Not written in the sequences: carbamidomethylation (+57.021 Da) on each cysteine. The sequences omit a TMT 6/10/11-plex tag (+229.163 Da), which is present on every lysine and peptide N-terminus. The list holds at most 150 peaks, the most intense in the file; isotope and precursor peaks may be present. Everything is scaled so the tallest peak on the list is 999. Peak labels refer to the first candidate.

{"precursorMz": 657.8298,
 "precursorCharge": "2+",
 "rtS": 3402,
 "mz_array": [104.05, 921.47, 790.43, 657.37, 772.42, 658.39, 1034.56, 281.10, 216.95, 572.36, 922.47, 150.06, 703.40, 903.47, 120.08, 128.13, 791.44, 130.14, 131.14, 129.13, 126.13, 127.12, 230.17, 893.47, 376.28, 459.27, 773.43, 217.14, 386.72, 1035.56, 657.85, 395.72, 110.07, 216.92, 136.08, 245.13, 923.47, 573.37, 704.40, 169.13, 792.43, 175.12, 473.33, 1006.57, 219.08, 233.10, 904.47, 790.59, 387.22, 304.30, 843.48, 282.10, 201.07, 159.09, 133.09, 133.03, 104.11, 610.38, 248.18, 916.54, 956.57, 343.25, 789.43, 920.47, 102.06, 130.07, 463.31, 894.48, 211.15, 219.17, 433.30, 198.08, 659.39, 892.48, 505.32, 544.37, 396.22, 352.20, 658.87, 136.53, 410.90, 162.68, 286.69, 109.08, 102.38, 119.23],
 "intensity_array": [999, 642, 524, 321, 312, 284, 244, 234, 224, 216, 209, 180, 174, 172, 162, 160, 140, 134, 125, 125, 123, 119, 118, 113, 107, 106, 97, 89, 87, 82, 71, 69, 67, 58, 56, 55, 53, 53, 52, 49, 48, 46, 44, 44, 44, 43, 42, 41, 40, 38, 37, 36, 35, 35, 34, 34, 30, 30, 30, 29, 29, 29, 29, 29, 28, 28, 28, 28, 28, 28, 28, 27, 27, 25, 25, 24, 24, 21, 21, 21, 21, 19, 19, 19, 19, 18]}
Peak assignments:
y1 150.06
y2 281.10
b2 459.27
b3 572.36
b4 703.40
b5 790.43
b6 921.47
b7 1034.56
b5-H2O 772.42
b6-H2O 903.47
a3 544.37
a7 1006.57
int. MS-H2O 201.07
int. LM-CO 217.14
int. MS 219.08
int. LM 245.13
imm. M 104.05
intact tag 230.17
tag reporter 126.13
tag reporter 127.12
tag reporter 128.13
tag reporter 129.13
tag reporter 130.14
tag reporter 131.14
y2 isotope 282.10
b4 isotope 704.40
b5-H2O isotope 773.43
b5 isotope 791.44
b5 2nd isotope 792.43
b6-H2O isotope 904.47
b6 isotope 922.47
b6 2nd isotope 923.47
b7 isotope 1035.56
Peptide matches:
1) TQLMSMLMM, probability 99%
Modifications: only the fixed ones | Molecular formula: C52[13C]4H100N11[15N]O15S4 | Share of listed intensity explained: 67% | Bonds covered: 7 of 8 | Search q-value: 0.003 | Protein: Mitochondrial-processing peptidase subunit alpha (Pmpca, P20069) | Protein positions: 428-436 | Taxon: Rattus norvegicus | Precursor neutral mass: 1313.645 Da | Peptide ends: one end was not made by the enzyme | Residues whose order the peaks leave open: T1-Q2

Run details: In terms of species, the sample is from Rattus norvegicus. Proteins were proteolysed with trypsin. The mass spectrometer used was Q Exactive HF, with HCD as the fragmentation method.